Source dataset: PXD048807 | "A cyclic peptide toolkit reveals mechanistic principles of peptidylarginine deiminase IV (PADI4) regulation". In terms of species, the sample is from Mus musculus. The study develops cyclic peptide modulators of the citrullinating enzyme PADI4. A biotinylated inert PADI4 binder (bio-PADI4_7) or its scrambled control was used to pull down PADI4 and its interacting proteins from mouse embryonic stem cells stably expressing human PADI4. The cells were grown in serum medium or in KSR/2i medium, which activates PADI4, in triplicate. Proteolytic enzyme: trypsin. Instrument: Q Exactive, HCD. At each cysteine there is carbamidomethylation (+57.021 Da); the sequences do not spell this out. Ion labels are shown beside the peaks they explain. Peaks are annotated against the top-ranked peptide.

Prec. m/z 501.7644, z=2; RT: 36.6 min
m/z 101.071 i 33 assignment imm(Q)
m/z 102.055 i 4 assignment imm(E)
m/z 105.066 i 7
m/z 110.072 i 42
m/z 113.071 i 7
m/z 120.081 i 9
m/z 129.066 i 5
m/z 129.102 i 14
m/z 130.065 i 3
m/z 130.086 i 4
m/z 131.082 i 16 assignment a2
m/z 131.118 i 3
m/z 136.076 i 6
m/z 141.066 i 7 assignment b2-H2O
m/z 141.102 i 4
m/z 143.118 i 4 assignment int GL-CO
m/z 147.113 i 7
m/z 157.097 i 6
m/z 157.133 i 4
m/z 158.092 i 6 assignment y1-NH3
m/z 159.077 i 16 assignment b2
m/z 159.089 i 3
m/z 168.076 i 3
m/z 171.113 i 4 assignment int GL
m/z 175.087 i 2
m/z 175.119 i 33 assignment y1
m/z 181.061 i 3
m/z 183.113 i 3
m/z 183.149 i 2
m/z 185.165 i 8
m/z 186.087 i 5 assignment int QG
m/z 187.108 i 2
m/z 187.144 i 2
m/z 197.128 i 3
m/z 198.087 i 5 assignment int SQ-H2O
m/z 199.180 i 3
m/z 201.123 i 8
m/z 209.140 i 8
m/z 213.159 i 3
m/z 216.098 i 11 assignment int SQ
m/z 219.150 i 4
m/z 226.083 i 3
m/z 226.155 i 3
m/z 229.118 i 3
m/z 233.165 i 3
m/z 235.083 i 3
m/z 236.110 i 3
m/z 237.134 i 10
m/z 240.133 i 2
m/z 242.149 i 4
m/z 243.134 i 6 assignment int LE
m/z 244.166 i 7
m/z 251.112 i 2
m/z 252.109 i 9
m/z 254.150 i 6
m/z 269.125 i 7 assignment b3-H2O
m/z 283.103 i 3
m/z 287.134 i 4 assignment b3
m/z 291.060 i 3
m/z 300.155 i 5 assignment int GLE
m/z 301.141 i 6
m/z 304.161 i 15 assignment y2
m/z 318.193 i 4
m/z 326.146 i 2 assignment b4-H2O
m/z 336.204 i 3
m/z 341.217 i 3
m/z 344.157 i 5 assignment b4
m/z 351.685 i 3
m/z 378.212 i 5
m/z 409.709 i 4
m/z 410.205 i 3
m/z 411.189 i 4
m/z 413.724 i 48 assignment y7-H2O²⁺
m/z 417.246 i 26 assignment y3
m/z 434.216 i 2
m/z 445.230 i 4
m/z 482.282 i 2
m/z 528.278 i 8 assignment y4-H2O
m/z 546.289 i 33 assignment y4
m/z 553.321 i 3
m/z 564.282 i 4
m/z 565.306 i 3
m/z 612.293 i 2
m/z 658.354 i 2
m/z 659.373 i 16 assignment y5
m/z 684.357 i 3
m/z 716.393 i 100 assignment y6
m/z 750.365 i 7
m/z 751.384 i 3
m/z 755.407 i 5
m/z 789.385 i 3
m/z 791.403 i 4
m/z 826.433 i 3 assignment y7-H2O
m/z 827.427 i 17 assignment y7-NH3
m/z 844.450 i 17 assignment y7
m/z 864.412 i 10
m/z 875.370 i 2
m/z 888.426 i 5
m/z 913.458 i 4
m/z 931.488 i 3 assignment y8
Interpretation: ASQGLELER
Chance of being right: 99%
Modifications: none
Intensity explained: 57%
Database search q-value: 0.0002
Source protein: Collagen alpha-1(XVIII) chain (Col18a1, P39061)
Observed mass: 1001.514 Da
Stretches of unproven order: none